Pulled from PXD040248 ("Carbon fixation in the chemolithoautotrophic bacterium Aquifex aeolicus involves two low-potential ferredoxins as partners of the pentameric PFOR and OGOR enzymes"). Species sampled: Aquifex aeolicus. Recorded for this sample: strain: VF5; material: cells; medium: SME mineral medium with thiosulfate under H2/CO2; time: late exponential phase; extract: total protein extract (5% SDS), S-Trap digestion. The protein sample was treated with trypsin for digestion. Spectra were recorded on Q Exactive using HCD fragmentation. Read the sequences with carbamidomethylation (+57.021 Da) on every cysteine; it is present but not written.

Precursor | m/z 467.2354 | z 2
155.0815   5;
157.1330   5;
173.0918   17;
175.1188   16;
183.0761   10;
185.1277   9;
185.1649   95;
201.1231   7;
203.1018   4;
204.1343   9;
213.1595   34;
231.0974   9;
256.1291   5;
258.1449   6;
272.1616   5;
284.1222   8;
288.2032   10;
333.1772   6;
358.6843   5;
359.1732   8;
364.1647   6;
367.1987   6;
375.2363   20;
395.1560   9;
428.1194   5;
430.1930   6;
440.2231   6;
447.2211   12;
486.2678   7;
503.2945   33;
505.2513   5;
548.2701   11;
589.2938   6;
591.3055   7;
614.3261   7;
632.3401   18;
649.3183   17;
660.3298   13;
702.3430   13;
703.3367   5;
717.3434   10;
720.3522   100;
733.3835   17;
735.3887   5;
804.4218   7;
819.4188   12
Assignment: EATEQSIR
Posterior probability: 99%
Mods: none
Chemical formula: C37H64N12O16
Precursor error: -0.1 ppm
Explained intensity: 30%
Bonds covered: 7 of 7
From protein: Chaperone protein ClpB (clpB, O67588)
Protein positions: 145-152
Precursor neutral mass: 932.456 Da
Residues whose order the peaks leave open: none
Explained peaks:
155.0815   5 [unknown];
157.1330   5 [unknown];
173.0918   17 [a(2)];
175.1188   16 [y(1)];
183.0761   10 [b(2)-H2O];
185.1277   9 [unknown];
185.1649   95 [unknown];
201.1231   7 [unknown];
203.1018   4 [unknown];
204.1343   9 [unknown];
213.1595   34 [unknown];
231.0974   9 [unknown];
256.1291   5 [unknown];
258.1449   6 [unknown];
272.1616   5 [unknown];
284.1222   8 [b(3)-H2O];
288.2032   10 [y(2)];
333.1772   6 [unknown];
358.6843   5 [y(6)-NH3 2+];
359.1732   8 [unknown];
364.1647   6 [unknown];
367.1987   6 [y(6) 2+];
375.2363   20 [y(3)];
395.1560   9 [unknown];
428.1194   5 [unknown];
430.1930   6 [ATEQ internal];
440.2231   6 [unknown];
447.2211   12 [unknown];
486.2678   7 [y(4)-NH3];
503.2945   33 [y(4)];
505.2513   5 [unknown];
548.2701   11 [unknown];
589.2938   6 [unknown];
591.3055   7 [unknown];
614.3261   7 [y(5)-H2O];
632.3401   18 [y(5)];
649.3183   17 [unknown];
660.3298   13 [unknown];
702.3430   13 [unknown];
703.3367   5 [unknown];
717.3434   10 [unknown];
720.3522   100 [unknown];
733.3835   17 [y(6)];
735.3887   5 [unknown];
804.4218   7 [y(7)];
819.4188   12 [unknown]